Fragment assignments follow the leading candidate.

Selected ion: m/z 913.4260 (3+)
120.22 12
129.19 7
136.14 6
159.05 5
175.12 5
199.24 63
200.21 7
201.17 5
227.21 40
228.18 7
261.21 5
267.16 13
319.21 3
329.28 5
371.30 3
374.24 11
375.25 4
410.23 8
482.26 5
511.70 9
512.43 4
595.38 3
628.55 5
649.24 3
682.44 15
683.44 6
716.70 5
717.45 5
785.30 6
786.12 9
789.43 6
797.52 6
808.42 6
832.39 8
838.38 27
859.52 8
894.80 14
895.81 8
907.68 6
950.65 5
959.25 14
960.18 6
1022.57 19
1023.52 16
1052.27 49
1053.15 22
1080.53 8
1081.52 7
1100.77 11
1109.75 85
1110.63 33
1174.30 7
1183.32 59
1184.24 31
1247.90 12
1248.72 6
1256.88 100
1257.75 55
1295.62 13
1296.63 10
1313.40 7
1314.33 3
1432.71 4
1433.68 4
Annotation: 175.12 y1; 319.21 y3; 482.26 y4; 595.38 y5; 682.44 y6; 797.52 y7; 1295.62 y11; 1432.71 y12; 894.80 y15++; 959.25 y16++; 1052.27 y18++; 1109.75 y19++; 1183.32 y20++; 1256.88 y21++; 838.38 y21+++; 1313.40 y22++; 227.21 b2; 374.24 b3; 1100.77 y19-H2O++; 1247.90 y21-H2O++; 199.24 a2; 511.70 y9++ or b9++; 1022.57 y9 or b9; 120.22 imm F; 136.14 imm Y; 159.05 imm W; 375.25 b3 iso1; 683.44 y6 iso1; 1296.63 y11 iso1; 1433.68 y12 iso1
Best match: LIFFDGEEAFHHWSPQDSLYGSR (confidence 0.99)
Modifications: none | Mass error: +0.0 ppm | Matched intensity: 65% | Cleavages seen: 15 of 22 | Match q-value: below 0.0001 | Organism: Mus musculus | Observed mass: 2737.256 Da

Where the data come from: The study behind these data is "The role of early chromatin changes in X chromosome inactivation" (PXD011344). The sample was sourced from Mus musculus. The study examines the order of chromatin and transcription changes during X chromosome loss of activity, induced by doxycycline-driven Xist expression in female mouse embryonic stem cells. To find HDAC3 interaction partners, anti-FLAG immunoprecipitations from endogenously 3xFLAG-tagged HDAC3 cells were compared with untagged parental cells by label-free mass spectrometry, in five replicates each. Recorded for this sample: strain: TX1072 female embryonic stem cell line or derived clone; material: embryonic stem cell nuclear extract; extract: anti-FLAG immunoprecipitation, on-bead digest. Digestion enzyme: trypsin. Measured on Orbitrap Fusion (HCD). Fragment m/z values are accurate only to about 0.5.